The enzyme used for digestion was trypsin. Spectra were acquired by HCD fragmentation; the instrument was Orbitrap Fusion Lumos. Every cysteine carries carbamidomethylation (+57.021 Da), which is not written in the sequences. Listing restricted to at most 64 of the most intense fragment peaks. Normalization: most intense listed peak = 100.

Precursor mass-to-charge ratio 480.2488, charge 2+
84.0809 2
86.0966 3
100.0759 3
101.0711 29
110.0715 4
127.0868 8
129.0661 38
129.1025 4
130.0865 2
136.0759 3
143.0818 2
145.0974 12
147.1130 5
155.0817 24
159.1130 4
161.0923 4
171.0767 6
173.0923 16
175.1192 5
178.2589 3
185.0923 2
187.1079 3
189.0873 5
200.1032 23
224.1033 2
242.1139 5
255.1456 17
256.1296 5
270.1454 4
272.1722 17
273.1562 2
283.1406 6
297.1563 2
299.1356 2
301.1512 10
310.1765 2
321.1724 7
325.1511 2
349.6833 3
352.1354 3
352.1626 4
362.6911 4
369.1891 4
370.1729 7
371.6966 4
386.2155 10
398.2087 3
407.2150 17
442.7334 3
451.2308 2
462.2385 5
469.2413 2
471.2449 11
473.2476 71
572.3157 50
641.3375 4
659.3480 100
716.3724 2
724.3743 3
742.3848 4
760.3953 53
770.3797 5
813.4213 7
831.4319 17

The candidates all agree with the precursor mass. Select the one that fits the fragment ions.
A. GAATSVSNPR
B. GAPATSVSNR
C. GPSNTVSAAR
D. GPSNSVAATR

Answer A: GAATSVSNPR.

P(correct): 99%
Peak identities: 175.1192 y1, 272.1722 y2, 386.2155 y3, 473.2476 y4, 572.3157 y5, 659.3480 y6, 760.3953 y7, 831.4319 y8, 129.0661 b2, 200.1032 b3, 301.1512 b4, 255.1456 y2-NH3, 369.1891 y3-NH3, 641.3375 y6-H2O, 321.1724 y6-H2O++, 742.3848 y7-H2O, 371.6966 y7-H2O++, 813.4213 y8-H2O, 407.2150 y8-H2O++, 442.7334 y9-H2O++, 283.1406 b4-H2O, 370.1729 b5-H2O, 469.2413 b6-H2O, 101.0711 a2, 273.1562 a4, 471.2449 parent-H2O++, 143.0818 int(AA), 145.0974 int(AT-CO), 155.0817 int(AT-H2O), 159.1130 int(SV-CO), 161.0923 int(TS-CO), 171.0767 int(TS-H2O), 173.0923 int(AT), 187.1079 int(SV), 189.0873 int(TS), 299.1356 int(SNP)